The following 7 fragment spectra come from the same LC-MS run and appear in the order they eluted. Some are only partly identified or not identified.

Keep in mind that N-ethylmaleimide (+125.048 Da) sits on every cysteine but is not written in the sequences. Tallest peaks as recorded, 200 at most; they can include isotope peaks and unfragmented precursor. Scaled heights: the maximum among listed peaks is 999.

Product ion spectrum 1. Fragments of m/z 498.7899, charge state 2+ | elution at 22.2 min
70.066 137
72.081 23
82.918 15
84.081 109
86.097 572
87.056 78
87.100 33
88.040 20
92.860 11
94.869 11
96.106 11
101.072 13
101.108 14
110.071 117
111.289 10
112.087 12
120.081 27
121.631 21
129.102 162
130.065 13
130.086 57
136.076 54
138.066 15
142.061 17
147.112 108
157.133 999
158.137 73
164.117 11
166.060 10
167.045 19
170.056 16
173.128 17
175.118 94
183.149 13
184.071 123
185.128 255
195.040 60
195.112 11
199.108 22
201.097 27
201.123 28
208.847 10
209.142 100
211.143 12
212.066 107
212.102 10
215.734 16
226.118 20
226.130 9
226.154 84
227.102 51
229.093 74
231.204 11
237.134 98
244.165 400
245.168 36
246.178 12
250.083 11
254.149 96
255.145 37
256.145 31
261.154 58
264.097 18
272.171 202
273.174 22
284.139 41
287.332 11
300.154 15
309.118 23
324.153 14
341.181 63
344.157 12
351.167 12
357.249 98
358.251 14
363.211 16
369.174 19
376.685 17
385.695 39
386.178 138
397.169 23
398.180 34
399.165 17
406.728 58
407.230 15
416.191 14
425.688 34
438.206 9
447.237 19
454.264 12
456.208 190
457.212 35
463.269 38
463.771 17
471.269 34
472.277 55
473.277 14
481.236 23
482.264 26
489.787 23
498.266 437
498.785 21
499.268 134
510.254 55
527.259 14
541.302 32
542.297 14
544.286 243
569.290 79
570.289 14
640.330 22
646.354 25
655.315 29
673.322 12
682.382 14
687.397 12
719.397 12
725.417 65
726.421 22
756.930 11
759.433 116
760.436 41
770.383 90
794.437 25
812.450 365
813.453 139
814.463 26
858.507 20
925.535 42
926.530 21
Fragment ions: none
Interpretation: none found

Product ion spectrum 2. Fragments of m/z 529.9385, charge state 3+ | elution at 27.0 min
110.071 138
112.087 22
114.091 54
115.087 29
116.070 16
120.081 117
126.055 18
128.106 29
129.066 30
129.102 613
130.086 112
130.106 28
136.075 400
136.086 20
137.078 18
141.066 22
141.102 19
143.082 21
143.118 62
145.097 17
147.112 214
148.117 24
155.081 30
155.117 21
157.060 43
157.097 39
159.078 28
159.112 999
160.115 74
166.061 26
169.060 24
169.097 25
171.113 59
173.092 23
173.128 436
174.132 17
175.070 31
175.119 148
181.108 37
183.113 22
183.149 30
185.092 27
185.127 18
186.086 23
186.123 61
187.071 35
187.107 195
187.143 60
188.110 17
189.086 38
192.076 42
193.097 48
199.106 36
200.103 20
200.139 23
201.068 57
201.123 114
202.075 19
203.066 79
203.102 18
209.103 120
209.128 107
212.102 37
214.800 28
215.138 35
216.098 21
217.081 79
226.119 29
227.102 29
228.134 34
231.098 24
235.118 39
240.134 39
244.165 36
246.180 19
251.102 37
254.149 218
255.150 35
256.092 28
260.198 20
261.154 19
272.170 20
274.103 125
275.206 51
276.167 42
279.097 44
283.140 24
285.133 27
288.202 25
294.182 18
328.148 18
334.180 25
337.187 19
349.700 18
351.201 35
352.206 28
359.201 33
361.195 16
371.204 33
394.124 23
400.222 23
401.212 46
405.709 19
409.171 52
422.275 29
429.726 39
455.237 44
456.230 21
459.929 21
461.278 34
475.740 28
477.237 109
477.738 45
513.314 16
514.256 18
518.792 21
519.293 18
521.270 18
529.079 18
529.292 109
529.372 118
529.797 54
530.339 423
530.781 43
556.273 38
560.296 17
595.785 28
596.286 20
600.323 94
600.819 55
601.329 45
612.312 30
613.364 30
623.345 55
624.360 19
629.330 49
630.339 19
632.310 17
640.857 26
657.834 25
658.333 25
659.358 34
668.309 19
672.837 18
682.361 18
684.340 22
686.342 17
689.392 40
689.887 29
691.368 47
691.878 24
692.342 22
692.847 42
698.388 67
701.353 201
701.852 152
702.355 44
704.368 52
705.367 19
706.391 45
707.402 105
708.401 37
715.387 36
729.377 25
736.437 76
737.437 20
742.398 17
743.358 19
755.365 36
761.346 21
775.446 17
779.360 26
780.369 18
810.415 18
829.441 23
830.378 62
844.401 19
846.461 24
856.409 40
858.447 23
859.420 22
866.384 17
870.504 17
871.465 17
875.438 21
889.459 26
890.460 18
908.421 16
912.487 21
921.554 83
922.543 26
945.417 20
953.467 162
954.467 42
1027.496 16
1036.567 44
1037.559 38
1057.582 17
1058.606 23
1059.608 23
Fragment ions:
| m/z | ion |
|---|---|
| 147.112 | y1 +K |
| 275.206 | y2 +K |
| 422.275 | y3 +F |
| 623.345 | y5 +SN |
| 736.437 | y6 +L |
| 921.554 | y8 +GK |
| 461.278 | y8(2+) |
| 1036.567 | y9 +D |
| 518.792 | y9(2+) |
| 600.323 | y10(2+) +Y |
| 657.834 | y11(2+) +D |
| 701.353 | y12(2+) +S |
| 187.107 | b2 +SV |
| 129.102 | y1-H2O |
| 130.086 | y1-NH3 |
| 692.342 | y12-H2O(2+) |
| 692.847 | y12-NH3(2+) |
| 169.097 | b2-H2O |
| 159.112 | a2 |
| 394.124 | internal DYD |
| 120.081 | immonium F |
| 136.075 | immonium Y |
| 130.106 | y1-H2O 13C |
| 137.078 | immonium Y 13C |
| 148.117 | y1 13C |
| 160.115 | a2 13C |
| 188.110 | b2 13C |
| 519.293 | y9(2+) 13C |
| 600.819 | y10(2+) 13C |
| 658.333 | y11(2+) 13C |
| 701.852 | y12(2+) 13C |
| 702.355 | y12(2+) 13C2 |
| 737.437 | y6 13C |
Interpretation: SVSDYDGKLSNFKK (secure)
Calculated mass: 1586.7940 Da; Precursor error: -0.2 ppm; Intensity explained: 36%; Bonds covered: 10 of 13; Protein match: Protein disulfide-isomerase (P4hb, P04785); Position in protein: 266-279

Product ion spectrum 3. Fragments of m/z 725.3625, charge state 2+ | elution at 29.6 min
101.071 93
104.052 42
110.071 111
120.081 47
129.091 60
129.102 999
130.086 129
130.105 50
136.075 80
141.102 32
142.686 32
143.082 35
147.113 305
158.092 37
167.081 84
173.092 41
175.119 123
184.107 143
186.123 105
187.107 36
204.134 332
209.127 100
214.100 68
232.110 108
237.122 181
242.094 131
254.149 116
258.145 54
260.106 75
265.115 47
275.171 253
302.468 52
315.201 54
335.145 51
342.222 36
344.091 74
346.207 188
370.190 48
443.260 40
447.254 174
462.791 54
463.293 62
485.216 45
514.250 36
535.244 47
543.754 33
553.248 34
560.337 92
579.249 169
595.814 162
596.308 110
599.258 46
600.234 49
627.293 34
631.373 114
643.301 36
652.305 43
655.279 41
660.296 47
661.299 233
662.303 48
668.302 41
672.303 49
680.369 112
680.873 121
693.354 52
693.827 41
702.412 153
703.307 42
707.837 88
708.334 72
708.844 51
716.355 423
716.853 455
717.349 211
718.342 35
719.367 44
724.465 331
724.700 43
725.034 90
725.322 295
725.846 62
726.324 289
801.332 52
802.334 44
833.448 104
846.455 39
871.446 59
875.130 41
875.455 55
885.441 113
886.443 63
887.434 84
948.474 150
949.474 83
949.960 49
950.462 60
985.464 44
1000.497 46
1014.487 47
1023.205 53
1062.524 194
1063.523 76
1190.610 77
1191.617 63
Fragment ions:
| m/z | ion |
|---|---|
| 147.113 | y1 +K |
| 204.134 | y2 +G |
| 275.171 | y3 +A |
| 346.207 | y4 +A |
| 447.254 | y5 +T |
| 560.337 | y6 +L |
| 631.373 | y7 +A |
| 702.412 | y8 +A |
| 833.448 | y9 +M |
| 948.474 | y10 +D |
| 1062.524 | y11 +N |
| 1190.610 | y12 +K |
| 595.814 | y12(2+) |
| 260.106 | b2 +QM |
| 652.305 | b13(2+) |
| 129.102 | y1-H2O |
| 130.086 | y1-NH3 |
| 186.123 | y2-H2O |
| 187.107 | y2-NH3 |
| 258.145 | y3-NH3 |
| 242.094 | b2-H2O |
| 370.190 | b3-H2O |
| 485.216 | b4-NH3 |
| 599.258 | b5-H2O |
| 600.234 | b5-NH3 |
| 801.332 | b7-H2O |
| 985.464 | b9-H2O |
| 543.754 | b10-H2O(2+) |
| 643.301 | b13-H2O(2+) |
| 101.071 | a1 |
| 232.110 | a2 |
| 716.355 | precursor-H2O(2+) |
| 716.853 | precursor-NH3(2+) |
| 143.082 | internal AA |
| 173.092 | internal TA |
| 104.052 | immonium M |
| 130.105 | y1-H2O 13C |
| 717.349 | precursor-NH3(2+) 13C |
| 802.334 | b7-H2O 13C |
| 949.474 | y10 13C |
| 1063.523 | y11 13C |
| 1191.617 | y12 13C |
Interpretation: QMKNDMAALTAAGK (secure)
Calculated mass: 1448.7116 Da; Precursor error: -0.8 ppm; Intensity explained: 54%; Bonds covered: 12 of 13

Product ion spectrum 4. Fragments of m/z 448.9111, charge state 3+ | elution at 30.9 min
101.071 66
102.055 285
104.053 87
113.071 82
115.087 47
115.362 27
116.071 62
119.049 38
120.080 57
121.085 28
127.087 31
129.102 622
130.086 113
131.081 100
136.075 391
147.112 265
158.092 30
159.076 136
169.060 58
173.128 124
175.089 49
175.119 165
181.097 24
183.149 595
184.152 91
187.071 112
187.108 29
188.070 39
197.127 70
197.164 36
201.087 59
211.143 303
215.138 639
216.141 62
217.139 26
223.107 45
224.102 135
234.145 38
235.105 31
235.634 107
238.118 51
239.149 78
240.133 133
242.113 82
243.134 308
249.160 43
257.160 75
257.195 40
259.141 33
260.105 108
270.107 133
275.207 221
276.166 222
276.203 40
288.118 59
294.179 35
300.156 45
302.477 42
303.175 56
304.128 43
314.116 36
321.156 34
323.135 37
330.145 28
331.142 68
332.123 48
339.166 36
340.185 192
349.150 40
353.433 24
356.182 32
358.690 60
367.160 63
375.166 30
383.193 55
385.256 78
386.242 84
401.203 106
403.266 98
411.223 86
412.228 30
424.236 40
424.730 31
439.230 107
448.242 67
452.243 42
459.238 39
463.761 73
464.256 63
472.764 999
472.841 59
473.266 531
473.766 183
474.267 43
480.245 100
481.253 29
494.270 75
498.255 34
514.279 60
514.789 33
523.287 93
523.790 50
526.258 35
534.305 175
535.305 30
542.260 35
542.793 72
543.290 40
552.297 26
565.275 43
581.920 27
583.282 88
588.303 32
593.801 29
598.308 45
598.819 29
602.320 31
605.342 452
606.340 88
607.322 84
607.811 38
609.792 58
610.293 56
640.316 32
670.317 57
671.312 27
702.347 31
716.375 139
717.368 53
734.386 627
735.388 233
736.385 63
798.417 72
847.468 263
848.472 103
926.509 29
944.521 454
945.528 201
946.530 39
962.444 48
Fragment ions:
| m/z | ion |
|---|---|
| 147.112 | y1 +K |
| 275.207 | y2 +K |
| 403.266 | y3 +Q |
| 534.305 | y4 +M |
| 605.342 | y5 +A |
| 303.175 | y5(2+) |
| 734.386 | y6 +E |
| 847.468 | y7 +L |
| 424.236 | y7(2+) |
| 944.521 | y8 +P |
| 472.764 | y8(2+) |
| 523.287 | y9(2+) +T |
| 243.134 | b2 +IE |
| 300.156 | b3 +G |
| 401.203 | b4 +T |
| 498.255 | b5 +P |
| 129.102 | y1-H2O |
| 130.086 | y1-NH3 |
| 257.195 | y2-H2O |
| 385.256 | y3-H2O |
| 386.242 | y3-NH3 |
| 259.141 | y4-NH3(2+) |
| 716.375 | y6-H2O |
| 358.690 | y6-H2O(2+) |
| 926.509 | y8-H2O |
| 463.761 | y8-H2O(2+) |
| 464.256 | y8-NH3(2+) |
| 514.279 | y9-H2O(2+) |
| 542.793 | y10-H2O(2+) |
| 607.811 | y11-NH3(2+) |
| 383.193 | b4-H2O |
| 480.245 | b5-H2O |
| 215.138 | a2 |
| 131.081 | internal GT-CO |
| 159.076 | internal GT |
| 169.060 | internal EG-H2O |
| 183.149 | internal PL-CO |
| 187.071 | internal EG |
| 201.087 | internal EA |
| 211.143 | internal PL |
| 257.160 | internal QK |
| 260.105 | internal MQ |
| 270.107 | internal EGT-H2O |
| 288.118 | internal EGT |
| 331.142 | internal AMQ |
| 340.185 | internal PLE |
| 411.223 | internal PLEA |
| 459.238 | internal AMQK |
| 542.260 | internal PLEAM |
| 670.317 | internal PLEAMQ |
| 101.071 | immonium Q |
| 102.055 | immonium E |
| 104.053 | immonium M |
| 184.152 | internal PL-CO 13C |
| 216.141 | a2 13C |
| 412.228 | internal PLEA 13C |
| 473.266 | y8(2+) 13C |
| 473.766 | y8(2+) 13C2 |
| 474.267 | y8(2+) 13C3 |
| 481.253 | b5-H2O 13C |
| 523.790 | y9(2+) 13C |
| 535.305 | y4 13C |
| 543.290 | y10-H2O(2+) 13C |
| 735.388 | y6 13C |
| 848.472 | y7 13C |
| 945.528 | y8 13C |
| 946.530 | y8 13C2 |
Interpretation: IEGTPLEAMQKK (secure)
Calculated mass: 1343.7119 Da; Precursor error: -0.3 ppm; Intensity explained: 72%; Bonds covered: 10 of 11

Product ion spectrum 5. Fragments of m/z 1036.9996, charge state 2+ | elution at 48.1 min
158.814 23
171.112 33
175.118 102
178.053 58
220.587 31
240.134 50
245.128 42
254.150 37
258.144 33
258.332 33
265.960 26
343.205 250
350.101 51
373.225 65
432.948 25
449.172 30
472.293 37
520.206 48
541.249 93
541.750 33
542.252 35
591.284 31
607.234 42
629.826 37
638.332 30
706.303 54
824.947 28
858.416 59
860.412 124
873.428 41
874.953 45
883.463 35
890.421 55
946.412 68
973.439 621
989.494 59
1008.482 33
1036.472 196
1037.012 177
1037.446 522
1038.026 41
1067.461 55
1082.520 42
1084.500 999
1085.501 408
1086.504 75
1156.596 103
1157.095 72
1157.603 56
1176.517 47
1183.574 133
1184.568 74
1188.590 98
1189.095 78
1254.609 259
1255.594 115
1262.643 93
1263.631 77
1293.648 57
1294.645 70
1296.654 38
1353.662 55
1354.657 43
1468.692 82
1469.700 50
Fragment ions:
| m/z | ion |
|---|---|
| 175.118 | y1 +R |
| 343.205 | y3 +PA |
| 858.416 | y8 |
| 1084.500 | y10 +PE |
| 1183.574 | y11 +V |
| 1254.609 | y12 +A |
| 1353.662 | y13 +V |
| 1468.692 | y14 +D |
| 258.144 | b3 +LSG |
| 890.421 | b9 |
| 989.494 | b10 +V |
| 1067.461 | y10-NH3 |
| 240.134 | b3-H2O |
| 171.112 | internal GI |
| 350.101 | internal SM[+15.9949]D |
| 449.172 | internal SM[+15.9949]DV |
| 1085.501 | y10 13C |
| 1086.504 | y10 13C2 |
| 1184.568 | y11 13C |
| 1354.657 | y13 13C |
| 1469.700 | y14 13C |
Interpretation: LSGISM[+15.9949]DVAVPENTGQDPAR (probable)
Calculated mass: 2071.9844 Da; Precursor error: +0.1 ppm; Intensity explained: 45%; Bonds covered: 9 of 19; Protein match: Heparan sulfate proteoglycan 2 (Hspg2, F1LTJ5); Position in protein: 1118-1137

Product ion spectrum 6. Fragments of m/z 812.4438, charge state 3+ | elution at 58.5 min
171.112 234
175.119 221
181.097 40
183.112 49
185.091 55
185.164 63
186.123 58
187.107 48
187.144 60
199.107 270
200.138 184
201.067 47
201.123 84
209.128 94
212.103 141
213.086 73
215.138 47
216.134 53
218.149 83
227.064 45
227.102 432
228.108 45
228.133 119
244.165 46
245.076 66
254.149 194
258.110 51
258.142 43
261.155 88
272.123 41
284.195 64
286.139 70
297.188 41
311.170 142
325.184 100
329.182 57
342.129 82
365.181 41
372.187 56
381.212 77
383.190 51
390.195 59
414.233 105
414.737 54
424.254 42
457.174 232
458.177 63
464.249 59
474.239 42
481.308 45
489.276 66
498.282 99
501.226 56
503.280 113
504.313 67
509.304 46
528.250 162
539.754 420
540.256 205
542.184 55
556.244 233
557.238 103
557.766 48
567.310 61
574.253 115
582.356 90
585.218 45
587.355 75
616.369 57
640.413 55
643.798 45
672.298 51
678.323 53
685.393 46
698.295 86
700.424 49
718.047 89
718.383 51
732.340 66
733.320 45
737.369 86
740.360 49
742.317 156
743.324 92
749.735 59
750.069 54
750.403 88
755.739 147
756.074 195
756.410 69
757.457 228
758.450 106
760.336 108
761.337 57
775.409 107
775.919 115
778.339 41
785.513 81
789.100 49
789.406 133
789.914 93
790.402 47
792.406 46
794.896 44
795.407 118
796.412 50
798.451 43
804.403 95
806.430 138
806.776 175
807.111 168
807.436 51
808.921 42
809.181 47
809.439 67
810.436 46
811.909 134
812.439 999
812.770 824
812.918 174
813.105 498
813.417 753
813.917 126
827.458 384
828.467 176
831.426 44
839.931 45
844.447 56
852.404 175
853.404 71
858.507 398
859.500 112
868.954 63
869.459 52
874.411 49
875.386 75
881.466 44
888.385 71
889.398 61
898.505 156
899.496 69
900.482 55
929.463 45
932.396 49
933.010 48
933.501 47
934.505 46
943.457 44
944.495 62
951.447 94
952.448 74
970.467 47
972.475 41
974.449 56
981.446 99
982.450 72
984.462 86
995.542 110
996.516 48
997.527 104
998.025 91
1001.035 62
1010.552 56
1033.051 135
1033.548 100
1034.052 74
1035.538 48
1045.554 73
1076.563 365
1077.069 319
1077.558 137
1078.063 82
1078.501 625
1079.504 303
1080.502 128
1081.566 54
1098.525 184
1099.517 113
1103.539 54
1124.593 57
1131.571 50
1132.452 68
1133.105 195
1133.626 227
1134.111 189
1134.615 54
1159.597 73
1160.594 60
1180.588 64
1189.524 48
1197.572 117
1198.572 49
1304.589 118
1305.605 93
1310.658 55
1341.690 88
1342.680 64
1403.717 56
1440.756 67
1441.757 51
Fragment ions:
| m/z | ion |
|---|---|
| 175.119 | y1 +R |
| 587.355 | y5 |
| 700.424 | y6 +L |
| 757.457 | y7 +G |
| 858.507 | y8 +T |
| 995.542 | y9 +H |
| 498.282 | y9(2+) |
| 868.954 | y15(2+) |
| 933.010 | y16(2+) +K |
| 997.527 | y17(2+) +E |
| 1033.051 | y18(2+) +A |
| 1076.563 | y19(2+) +S |
| 718.047 | y19(3+) |
| 1133.105 | y20(2+) +L |
| 755.739 | y20(3+) |
| 171.112 | b2 +AV |
| 284.195 | b3 +L |
| 1341.690 | b12 |
| 1440.756 | b13 +V |
| 789.406 | b14(2+) +H |
| 839.931 | b15(2+) +T |
| 489.276 | y9-H2O(2+) |
| 1124.593 | y20-NH3(2+) |
| 424.254 | b5-H2O |
| 831.426 | b15-NH3(2+) |
| 944.495 | b18-H2O(2+) |
| 806.430 | precursor-H2O(3+) |
| 806.776 | precursor-NH3(3+) |
| 812.439 | precursor(3+) |
| 228.133 | internal GLG |
| 311.170 | internal AEK-H2O |
| 329.182 | internal AEK |
| 718.383 | y19(3+) 13C |
| 756.074 | y20(3+) 13C |
| 756.410 | y20(3+) 13C2 |
| 789.914 | b14(2+) 13C |
| 807.111 | precursor-NH3(3+) 13C |
| 812.770 | precursor(3+) 13C |
| 813.105 | precursor(3+) 13C2 |
| 869.459 | y15(2+) 13C |
| 998.025 | y17(2+) 13C |
| 1033.548 | y18(2+) 13C |
| 1034.052 | y18(2+) 13C2 |
| 1077.069 | y19(2+) 13C |
| 1441.757 | b13 13C |
Interpretation: AVLSAEKLRDEEVHTGLGELLR (secure)
Calculated mass: 2434.3180 Da; Precursor error: -3.5 ppm; Intensity explained: 33%; Bonds covered: 13 of 21; Protein match: Serpin H1 (Serpinh1, A6I6G9); Position in protein: 94-115

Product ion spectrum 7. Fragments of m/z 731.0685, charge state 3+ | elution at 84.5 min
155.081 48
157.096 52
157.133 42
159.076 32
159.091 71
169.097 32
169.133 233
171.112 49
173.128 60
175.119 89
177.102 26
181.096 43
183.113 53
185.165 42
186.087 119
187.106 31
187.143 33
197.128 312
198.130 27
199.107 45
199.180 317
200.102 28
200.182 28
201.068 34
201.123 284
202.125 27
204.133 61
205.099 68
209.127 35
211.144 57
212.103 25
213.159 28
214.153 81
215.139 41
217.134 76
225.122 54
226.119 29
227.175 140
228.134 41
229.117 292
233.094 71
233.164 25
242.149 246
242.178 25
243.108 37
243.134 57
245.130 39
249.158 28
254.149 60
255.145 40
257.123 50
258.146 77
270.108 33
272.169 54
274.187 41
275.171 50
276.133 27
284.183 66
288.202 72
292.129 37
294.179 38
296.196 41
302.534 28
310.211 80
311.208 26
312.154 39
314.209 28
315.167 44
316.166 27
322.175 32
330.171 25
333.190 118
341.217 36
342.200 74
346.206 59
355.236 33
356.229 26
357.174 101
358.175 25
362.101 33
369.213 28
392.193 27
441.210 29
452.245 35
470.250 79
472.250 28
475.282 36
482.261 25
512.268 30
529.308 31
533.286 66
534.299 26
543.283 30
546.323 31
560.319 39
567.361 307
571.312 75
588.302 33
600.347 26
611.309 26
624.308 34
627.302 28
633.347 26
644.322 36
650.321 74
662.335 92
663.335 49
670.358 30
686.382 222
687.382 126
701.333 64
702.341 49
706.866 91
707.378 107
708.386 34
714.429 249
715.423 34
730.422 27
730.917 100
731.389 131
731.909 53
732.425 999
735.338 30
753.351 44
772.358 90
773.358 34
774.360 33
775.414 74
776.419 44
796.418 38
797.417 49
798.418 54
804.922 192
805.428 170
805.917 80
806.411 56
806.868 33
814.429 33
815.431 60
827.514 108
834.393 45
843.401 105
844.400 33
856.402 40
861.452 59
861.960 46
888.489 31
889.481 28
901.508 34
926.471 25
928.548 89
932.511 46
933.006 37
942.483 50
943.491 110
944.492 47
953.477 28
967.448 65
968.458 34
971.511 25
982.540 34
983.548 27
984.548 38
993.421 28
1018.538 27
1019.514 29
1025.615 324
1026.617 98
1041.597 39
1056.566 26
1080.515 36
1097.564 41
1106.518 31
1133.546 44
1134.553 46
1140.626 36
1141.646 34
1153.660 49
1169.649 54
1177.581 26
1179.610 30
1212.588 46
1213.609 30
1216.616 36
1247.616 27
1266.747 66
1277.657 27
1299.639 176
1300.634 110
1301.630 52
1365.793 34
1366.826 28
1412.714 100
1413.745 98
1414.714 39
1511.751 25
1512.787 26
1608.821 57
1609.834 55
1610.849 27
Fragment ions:
| m/z | ion |
|---|---|
| 333.190 | y2 +WK |
| 560.319 | y4 +QV |
| 707.378 | y5 +F |
| 982.540 | y7 +FK |
| 1097.564 | y8 +D |
| 1212.588 | y9 +D |
| 1299.639 | y10 +S |
| 650.321 | y10(2+) |
| 1412.714 | y11 +I |
| 706.866 | y11(2+) |
| 1511.751 | y12 +V |
| 1608.821 | y13 +P |
| 804.922 | y13(2+) |
| 861.452 | y14(2+) +L |
| 229.117 | b2 +LD |
| 342.200 | b3 +I |
| 470.250 | b4 +Q |
| 316.166 | y2-NH3 |
| 543.283 | y4-NH3 |
| 796.418 | y13-NH3(2+) |
| 452.245 | b4-H2O |
| 201.123 | a2 |
| 314.209 | a3 |
| 310.211 | internal LPV |
| 357.174 | internal DIQ |
| 512.268 | internal PVISD |
| 159.091 | immonium W |
| 202.125 | a2 13C |
| 358.175 | internal DIQ 13C |
| 708.386 | y5 13C |
| 805.428 | y13(2+) 13C |
| 861.960 | y14(2+) 13C |
| 983.548 | y7 13C |
| 1300.634 | y10 13C |
| 1301.630 | y10 13C2 |
| 1609.834 | y13 13C |
| 1610.849 | y13 13C2 |
Interpretation: LDIQLPVISDDFKFQVWK (secure)
Calculated mass: 2190.1725 Da; Precursor error: +5.1 ppm; Intensity explained: 22%; Bonds covered: 13 of 17; Protein match: Tripartite motif-containing protein 72 (Trim72, A0JPQ4); Position in protein: 261-278

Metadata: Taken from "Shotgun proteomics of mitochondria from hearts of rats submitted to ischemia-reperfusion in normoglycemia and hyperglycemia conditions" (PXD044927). Species: Rattus norvegicus. Enzyme: trypsin. MS instrument: Q Exactive HF.